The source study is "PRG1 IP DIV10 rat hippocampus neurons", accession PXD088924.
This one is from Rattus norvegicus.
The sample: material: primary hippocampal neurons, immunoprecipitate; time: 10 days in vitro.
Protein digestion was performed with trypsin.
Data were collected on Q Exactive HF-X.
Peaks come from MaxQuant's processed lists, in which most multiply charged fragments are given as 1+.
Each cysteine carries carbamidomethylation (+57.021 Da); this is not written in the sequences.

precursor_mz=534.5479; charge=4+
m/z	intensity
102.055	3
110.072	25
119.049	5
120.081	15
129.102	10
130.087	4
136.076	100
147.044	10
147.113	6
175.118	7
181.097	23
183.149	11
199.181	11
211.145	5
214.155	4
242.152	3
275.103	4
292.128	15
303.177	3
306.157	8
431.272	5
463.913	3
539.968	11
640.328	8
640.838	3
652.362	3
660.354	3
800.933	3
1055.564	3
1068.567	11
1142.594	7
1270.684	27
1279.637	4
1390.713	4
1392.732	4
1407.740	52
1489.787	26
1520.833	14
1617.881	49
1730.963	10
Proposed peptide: YQILPLHSQIPREEQRK (almost certain, 99%)
Molecular formula: C95H155N29O27
Theoretical neutral mass: 2134.1647 Da
Mass error: -1.0 ppm
Share of listed intensity explained: 70%
Bonds covered: 8 of 16
Protein: ATP-dependent RNA helicase A (Dhx9, A0A8I6ABZ7)
Protein's organism: Rattus norvegicus
Observed mass: 2134.162 Da
Labelled peaks: immonium E at 102.055 | immonium H at 110.072 | y1-H2O at 129.102 | y1-NH3 at 130.087 | immonium Y at 136.076 | y1 at 147.113 | int(LP-CO) at 183.149 | int(LP) at 211.145 | int(QI-CO) at 214.155 | int(QI) at 242.152 | b2-NH3 at 275.103 | b2 at 292.128 | y3 at 431.272 | y13^3 at 539.968 | y13-NH3^2 at 800.933 | y10 at 1270.684 | y11-NH3 at 1390.713 | y11 at 1407.740 | y12 at 1520.833 | y13 at 1617.881 | y14 at 1730.963